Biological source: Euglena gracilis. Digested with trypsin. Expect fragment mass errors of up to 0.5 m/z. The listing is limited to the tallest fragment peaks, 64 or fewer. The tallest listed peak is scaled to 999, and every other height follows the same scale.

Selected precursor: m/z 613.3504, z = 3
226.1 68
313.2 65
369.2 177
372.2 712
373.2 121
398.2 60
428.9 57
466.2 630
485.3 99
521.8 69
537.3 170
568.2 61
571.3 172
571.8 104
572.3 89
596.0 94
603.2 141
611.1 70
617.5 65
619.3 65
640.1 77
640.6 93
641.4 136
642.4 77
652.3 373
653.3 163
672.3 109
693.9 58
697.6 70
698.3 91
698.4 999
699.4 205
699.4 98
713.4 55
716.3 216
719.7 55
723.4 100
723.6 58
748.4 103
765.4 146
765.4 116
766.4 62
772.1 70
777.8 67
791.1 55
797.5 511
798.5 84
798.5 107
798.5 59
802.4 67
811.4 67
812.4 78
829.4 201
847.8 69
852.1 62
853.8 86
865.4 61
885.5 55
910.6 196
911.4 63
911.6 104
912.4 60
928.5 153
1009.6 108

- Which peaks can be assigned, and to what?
  313.2	b3-NH3
372.2	y3
485.3	y4
571.3	b11^2
603.2	b6
641.4	y6
698.4	y7
699.4	y7+i
716.3	b7
719.7	y14^2
797.5	y8
798.5	y8+i
811.4	b8-H2O
829.4	b8
910.6	y9
928.5	b9
1009.6	y10

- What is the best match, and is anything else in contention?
  SQNASDILVIVGGVIPQK
Posterior probability: 99%

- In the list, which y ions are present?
  y3, y4, y6, y7, y8, y9, y10 and y14.

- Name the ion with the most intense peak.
  m/z 698.4 corresponds to y7, i.e. the last 7 residues (GGVIPQK), charge 1+.

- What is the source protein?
  methylmalonyl-CoA mutase (MCM, B7XBM0), residues 669 to 686.